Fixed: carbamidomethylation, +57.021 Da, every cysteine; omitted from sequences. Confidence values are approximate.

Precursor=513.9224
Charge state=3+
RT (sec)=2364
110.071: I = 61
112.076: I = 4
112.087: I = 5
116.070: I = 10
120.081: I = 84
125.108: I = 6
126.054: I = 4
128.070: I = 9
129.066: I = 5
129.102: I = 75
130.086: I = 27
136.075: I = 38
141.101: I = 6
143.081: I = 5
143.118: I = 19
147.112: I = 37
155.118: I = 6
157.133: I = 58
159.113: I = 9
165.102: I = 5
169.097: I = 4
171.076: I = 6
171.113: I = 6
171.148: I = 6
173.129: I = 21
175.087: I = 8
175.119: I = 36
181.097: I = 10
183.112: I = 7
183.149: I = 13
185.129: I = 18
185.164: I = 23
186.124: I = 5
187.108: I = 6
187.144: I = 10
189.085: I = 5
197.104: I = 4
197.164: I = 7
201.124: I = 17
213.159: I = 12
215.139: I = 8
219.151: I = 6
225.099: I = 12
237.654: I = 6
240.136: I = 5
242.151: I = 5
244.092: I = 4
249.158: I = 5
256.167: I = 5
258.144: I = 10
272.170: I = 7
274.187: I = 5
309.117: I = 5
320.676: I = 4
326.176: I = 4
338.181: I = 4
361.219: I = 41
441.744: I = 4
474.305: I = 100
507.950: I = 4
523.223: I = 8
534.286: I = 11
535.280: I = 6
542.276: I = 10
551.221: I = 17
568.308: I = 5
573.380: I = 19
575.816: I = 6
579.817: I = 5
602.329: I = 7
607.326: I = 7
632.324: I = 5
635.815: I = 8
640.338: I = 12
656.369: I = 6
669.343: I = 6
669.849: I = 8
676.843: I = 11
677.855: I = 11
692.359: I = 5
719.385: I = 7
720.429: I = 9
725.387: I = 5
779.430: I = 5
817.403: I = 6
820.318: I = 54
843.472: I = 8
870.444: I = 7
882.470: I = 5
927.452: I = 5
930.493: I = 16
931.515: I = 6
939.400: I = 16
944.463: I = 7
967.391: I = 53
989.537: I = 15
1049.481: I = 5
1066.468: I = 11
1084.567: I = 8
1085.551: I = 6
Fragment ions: 474.305 is y(4), 120.081 is Imm-F, 110.071 is Imm-H, 820.318 is b(8), 967.391 is b(9), 361.219 is y(3), 175.119 is y(1), 573.380 is y(5), 551.221 is b(5), 939.400 is a(9), 989.537 is y(9), 1066.468 is b(10), 720.429 is y(6), 523.223 is a(5), 607.326 is y(11)^2, 171.076 is a(2), 237.654 is y(4)^2, 274.187 is y(2), 112.087 is Imm-R-NH3, 309.117 is b(3)-H2O
Best match: [Glu->pyro-Glu]-ESQSHPGDFVLSVR
Probability: 70%

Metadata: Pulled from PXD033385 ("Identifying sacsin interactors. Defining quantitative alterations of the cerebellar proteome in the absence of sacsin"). Organisms in this study: Homo sapiens and Mus musculus. Proteolysis was carried out with trypsin. Fragmentation by HCD.